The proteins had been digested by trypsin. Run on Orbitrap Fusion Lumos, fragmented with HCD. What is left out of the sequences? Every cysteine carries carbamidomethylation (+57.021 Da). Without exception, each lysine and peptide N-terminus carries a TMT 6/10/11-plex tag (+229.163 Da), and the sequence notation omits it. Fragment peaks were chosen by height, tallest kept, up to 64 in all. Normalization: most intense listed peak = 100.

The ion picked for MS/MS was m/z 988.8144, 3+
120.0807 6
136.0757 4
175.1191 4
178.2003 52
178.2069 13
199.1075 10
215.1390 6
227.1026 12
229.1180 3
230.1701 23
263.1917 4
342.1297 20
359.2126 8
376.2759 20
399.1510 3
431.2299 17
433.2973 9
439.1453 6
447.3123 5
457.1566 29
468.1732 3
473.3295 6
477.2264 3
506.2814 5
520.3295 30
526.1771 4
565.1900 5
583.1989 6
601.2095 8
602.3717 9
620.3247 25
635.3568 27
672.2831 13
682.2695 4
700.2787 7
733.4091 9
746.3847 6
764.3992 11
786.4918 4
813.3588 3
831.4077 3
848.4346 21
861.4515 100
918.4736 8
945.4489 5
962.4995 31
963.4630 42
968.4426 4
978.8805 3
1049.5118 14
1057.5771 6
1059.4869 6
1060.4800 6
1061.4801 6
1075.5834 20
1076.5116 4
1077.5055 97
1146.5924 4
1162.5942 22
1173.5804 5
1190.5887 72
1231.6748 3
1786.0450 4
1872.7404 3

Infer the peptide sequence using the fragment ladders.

Precursor record: m/z 988.8144 | charge 3+ | neutral mass 2963.421 Da.

y ladder, starting at 19.018 for water plus a proton, read from the C-terminus:
y1 376.2759: +357.2581 = K(+229.16)
y2 433.2973: +57.0214 = G
y3 520.3295: +87.0322 = S
y4 635.3568: +115.0273 = D
y5 764.3992: +129.0424 = E
y6 861.4515: +97.0523 = P
y7 962.4995: +101.0480 = T
y8 1075.5834: +113.0839 = L/I
y(n) 1231.6748: +156.0914 = a gap that could be R, or G + V
From: last y ion; to: whole peptide (MH+); difference: 1732.75 = residues left unassigned

The b series is read from the N-terminus and starts from a proton (1.007):
b1 359.2126: +358.2053 = E with the terminal +229.16
b2 506.2814: +147.0688 = F
b3 620.3247: +114.0433 = N
b4 733.4091: +113.0844 = L/I
b5 848.4346: +115.0255 = D
b6 963.4630: +115.0284 = D
b7 1077.5055: +114.0425 = N
b8 1190.5887: +113.0832 = L/I

The complement of y 1231.6748 lies 543.17 from b 1190.5887: residues left unassigned

These steps get as far as EFNLDDNL[543.17 Da][156.0914 Da]LTPEDSGK, leaving the gaps open. Any L could be I.

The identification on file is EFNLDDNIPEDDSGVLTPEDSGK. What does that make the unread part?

The gap of 543.17 is PEDDS, calculated 543.181.
The gap of 156.0914 is GV, calculated 156.090.
Total: 2963.429 Da calculated, 2963.421 Da from the precursor.

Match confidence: almost certain
Interpreted peaks: y_1 (376.2759); y_2 (433.2973); y_3 (520.3295); y_4 (635.3568); y_5 (764.3992); y_6 (861.4515); y_6^2+ (431.2299); y_7 (962.4995); y_8 (1075.5834); y_10 (1231.6748); b_1 (359.2126); b_2 (506.2814); b_3 (620.3247); b_4 (733.4091); b_5 (848.4346); b_6 (963.4630); b_7 (1077.5055); b_8 (1190.5887); y_5-H2O (746.3847); y_8-H2O (1057.5771); b_5-NH3 (831.4077); b_6-H2O (945.4489); b_7-H2O (1059.4869); b_7-NH3 (1060.4800); a_7 (1049.5118); a_8 (1162.5942); internal TP (199.1075); internal LT (215.1390); internal PE (227.1026); internal LD (229.1180); internal PED (342.1297); internal PEDD (457.1566); internal PEDDSG (601.2095); imm(F) (120.0807); whole tag (230.1701); b_7-NH3 13C (1061.4801)